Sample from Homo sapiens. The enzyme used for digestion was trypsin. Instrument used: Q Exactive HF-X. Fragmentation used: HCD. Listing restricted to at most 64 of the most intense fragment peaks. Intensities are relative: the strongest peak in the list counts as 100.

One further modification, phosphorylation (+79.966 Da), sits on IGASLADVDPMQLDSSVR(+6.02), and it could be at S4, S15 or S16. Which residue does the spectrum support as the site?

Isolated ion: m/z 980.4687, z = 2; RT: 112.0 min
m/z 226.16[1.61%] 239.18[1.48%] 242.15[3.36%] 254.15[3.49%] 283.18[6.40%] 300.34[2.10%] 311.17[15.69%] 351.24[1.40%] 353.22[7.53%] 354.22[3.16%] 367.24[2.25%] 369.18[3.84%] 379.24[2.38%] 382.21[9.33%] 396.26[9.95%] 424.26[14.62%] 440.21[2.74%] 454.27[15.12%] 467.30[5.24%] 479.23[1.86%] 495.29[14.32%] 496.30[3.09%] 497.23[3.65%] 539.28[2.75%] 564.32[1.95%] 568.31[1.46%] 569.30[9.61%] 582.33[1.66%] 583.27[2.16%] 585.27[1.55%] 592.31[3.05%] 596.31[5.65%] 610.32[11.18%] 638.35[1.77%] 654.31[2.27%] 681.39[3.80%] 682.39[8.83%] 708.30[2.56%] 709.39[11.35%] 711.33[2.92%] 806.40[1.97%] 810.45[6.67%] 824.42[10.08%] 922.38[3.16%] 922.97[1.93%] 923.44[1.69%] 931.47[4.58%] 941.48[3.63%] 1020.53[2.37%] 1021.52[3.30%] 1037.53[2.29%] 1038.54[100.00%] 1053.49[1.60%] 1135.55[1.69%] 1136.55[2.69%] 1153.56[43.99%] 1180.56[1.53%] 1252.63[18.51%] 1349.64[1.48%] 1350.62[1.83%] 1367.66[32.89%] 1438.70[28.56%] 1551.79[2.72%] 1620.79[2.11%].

The site of modification is S4; the peptide is IGAS(+79.97)LADVDPMQLDSSVR(+6.02). The ion evidence from y9 at 1038.54, y10 at 1153.56 and y12 at 1367.66 matches a modified S4 and not a modification on S15. The ion evidence from y9 at 1038.54, y10 at 1153.56 and y12 at 1367.66 matches a modified S4 and not a modification on S16.

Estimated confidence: 99%
Labelled peaks: 242.15 is b3, 311.17 is b4-H3PO4, 367.24 is y3, 424.26 is b5-H3PO4, 454.27 is y4, 495.29 is b6-H3PO4, 569.30 is y5, 585.27 is internal PMQLD, 610.32 is b7-H3PO4, 682.39 is y6, 708.30 is b7, 709.39 is b8-H3PO4, 810.45 is y7, 824.42 is b9-H3PO4, 931.47 is prec-H3PO4²⁺, 941.48 is y8, 1020.53 is y9-H2O, 1021.52 is y9-NH3, 1038.54 is y9, 1135.55 is y10-H2O, 1153.56 is y10, 1252.63 is y11, 1350.62 is y12-NH3, 1367.66 is y12, 1438.70 is y13, 1551.79 is y14, 1620.79 is y15-H3PO4